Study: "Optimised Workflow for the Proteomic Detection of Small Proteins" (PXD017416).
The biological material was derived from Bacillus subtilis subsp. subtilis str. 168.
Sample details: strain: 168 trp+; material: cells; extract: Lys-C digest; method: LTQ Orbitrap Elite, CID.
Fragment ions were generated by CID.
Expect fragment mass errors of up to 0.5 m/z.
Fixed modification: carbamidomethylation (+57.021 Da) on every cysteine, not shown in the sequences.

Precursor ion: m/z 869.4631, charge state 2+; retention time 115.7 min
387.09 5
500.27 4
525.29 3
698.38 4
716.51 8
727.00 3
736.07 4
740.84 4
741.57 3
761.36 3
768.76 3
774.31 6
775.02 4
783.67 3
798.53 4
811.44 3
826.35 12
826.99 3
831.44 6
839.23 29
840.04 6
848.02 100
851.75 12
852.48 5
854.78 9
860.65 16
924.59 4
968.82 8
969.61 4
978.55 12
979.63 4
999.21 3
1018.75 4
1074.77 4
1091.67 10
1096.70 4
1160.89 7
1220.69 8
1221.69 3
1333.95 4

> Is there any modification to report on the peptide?
No, none to report.

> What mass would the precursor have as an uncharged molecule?
The m/z less the proton mass (1.00728), all multiplied by 2, is 1736.912 Da.

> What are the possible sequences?
EQFIEIFDVNRLSK 0.99

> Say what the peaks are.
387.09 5 b3-H2O
500.27 4 b4-H2O
525.29 3 ?
698.38 4 y6-H2O
716.51 8 y6
727.00 3 ?
736.07 4 ?
740.84 4 ?
741.57 3 ?
761.36 3 ?
768.76 3 ?
774.31 6 ?
775.02 4 ?
783.67 3 ?
798.53 4 ?
811.44 3 ?
826.35 12 ?
826.99 3 ?
831.44 6 y7
839.23 29 ?
840.04 6 ?
848.02 100 ?
851.75 12 ?
852.48 5 ?
854.78 9 ?
860.65 16 parent-H2O++
924.59 4 ?
968.82 8 ?
969.61 4 ?
978.55 12 y8
979.63 4 y8 isotope
999.21 3 ?
1018.75 4 ?
1074.77 4 ?
1091.67 10 y9
1096.70 4 ?
1160.89 7 ?
1220.69 8 y10
1221.69 3 y10 isotope
1333.95 4 ?

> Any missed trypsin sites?
1, after R11.

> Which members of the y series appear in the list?
y6, y7, y8, y9 and y10.

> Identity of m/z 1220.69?
m/z 1220.69, ion y10, the last 10 residues (EIFDVNRLSK), charge 1+.

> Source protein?
Glutamate--tRNA ligase (gltX, P22250), residues 298 to 311.